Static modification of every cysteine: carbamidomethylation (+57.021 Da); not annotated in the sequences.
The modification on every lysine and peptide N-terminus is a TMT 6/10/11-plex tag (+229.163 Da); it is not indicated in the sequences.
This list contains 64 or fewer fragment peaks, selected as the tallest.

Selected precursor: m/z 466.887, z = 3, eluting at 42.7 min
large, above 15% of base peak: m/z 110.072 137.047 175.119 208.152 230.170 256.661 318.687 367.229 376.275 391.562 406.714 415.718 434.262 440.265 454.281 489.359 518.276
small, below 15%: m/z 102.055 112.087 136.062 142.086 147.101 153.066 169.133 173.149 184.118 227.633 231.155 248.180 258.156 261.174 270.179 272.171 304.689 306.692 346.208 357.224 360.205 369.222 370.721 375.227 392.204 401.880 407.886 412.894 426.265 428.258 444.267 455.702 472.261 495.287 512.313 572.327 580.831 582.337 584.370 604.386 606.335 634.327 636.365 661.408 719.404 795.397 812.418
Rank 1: HSIS[Phospho]M[Oxidation]PVM[Oxidation]R
Reliability: 70%
Could also be: HS[Phospho]ISM[Oxidation]PVM[Oxidation]R (30%)
Localization is not certain.
Source protein: Tumor protein D54 (Tpd52l2, Q9CYZ2); Precursor neutral mass: 1397.639 Da
Fragment ions, assuming the first: [(110.072, "imm H"), (230.170, "intact tag"), (318.687, "b4-H3PO4++"), (175.119, "y1+"), (367.229, "b1+"), (518.276, "y4+"), (636.365, "b4-H3PO4+"), (357.224, "y3-CH4SO+"), (227.633, "b2++"), (112.087, "imm R-NH3"), (426.265, "a2+"), (258.156, "y2-CH4SO+"), (392.204, "b5-H3PO4++"), (153.066, "y2-NH3++"), (184.118, "b1++")]

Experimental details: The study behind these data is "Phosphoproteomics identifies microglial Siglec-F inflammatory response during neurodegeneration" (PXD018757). Sample organism: Mus musculus. Experimental condition: method: TMT labelled, phosphopeptide enrichment, LC-MS/MS. Cleaved with trypsin. Fragmentation: HCD.